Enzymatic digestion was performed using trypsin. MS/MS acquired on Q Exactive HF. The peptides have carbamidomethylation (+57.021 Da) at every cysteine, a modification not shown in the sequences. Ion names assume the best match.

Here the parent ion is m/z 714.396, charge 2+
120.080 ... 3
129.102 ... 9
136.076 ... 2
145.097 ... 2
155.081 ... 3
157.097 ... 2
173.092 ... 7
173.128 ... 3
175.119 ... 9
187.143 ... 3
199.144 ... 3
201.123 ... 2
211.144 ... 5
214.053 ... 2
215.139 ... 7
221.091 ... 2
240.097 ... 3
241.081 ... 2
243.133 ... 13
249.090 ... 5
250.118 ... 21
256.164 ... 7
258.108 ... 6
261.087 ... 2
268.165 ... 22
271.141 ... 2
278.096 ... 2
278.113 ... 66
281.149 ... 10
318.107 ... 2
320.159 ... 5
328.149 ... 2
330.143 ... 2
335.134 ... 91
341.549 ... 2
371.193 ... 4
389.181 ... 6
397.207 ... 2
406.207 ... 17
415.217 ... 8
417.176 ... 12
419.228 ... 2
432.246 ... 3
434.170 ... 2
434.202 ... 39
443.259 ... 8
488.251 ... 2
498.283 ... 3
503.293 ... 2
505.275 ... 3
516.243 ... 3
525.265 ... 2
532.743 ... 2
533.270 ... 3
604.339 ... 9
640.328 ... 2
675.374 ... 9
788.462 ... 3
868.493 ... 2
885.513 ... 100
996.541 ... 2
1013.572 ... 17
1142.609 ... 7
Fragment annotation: y1 +R (175.12), y4 +QTV (503.29), y5 +T (604.34), y6 +A (675.37), y7 +L (788.46), y8 +P (885.51), y8++ (443.26), y9 +Q (1013.57), y10 +E (1142.61), b2 +AT (173.09), b4 +LE (415.22), b6 +QP (640.33), y8-NH3 (868.49), y9-NH3 (996.54), y9-H2O++ (498.28), b2-H2O (155.08), b3-H2O (268.17), b4-H2O (397.21), b5-H2O (525.27), a2 (145.10), LEQ internal (371.19)
Ranked matches:
  ATLEQPLATQTVR 0.99
Share of listed intensity explained: 37%; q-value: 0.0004; Order not fixed by the main ion series: A1-T2, Q10-V12